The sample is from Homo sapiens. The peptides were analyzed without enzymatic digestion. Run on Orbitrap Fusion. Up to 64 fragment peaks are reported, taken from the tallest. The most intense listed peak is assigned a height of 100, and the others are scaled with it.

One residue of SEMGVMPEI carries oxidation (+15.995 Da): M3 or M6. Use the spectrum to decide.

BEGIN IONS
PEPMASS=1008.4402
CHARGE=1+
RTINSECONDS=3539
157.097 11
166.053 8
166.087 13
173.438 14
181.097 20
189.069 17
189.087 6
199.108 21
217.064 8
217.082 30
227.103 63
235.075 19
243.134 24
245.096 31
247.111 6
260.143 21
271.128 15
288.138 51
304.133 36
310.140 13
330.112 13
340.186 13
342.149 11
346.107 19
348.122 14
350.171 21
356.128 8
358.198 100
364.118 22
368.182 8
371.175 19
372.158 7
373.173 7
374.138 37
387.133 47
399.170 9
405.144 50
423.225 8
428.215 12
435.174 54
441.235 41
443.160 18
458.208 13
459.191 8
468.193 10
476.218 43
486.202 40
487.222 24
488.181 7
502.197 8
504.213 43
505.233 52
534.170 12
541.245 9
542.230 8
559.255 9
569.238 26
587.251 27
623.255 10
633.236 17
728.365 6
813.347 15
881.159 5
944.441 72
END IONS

The modification is assigned to M6: SEMGVM[Oxidation]PEI. The evidence from b4 at 405.144, b5 at 504.213 and y4 at 505.233 fits M6 and not M3.

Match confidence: secure
Peak assignments: 358.198 [y3], 944.441 [parent-CH4SO], 435.174 [int MGVM[Oxidation]], 505.233 [y4], 288.138 [int MGV], 405.144 [b4], 387.133 [b4-H2O], 476.218 [a5], 504.213 [b5], 441.235 [y4-CH4SO], 486.202 [b5-H2O], 374.138 [int M[Oxidation]PE], 304.133 [int GVM[Oxidation]], 217.082 [b2], 587.251 [b6-CH4SO], 243.134 [y2-H2O], 487.222 [y4-H2O], 633.236 [b6-H2O], 813.347 [b8-CH4SO], 348.122 [b3], 340.186 [y3-H2O], 356.128 [int M[Oxidation]PE-H2O], 189.087 [a2], 728.365 [y7-CH4SO]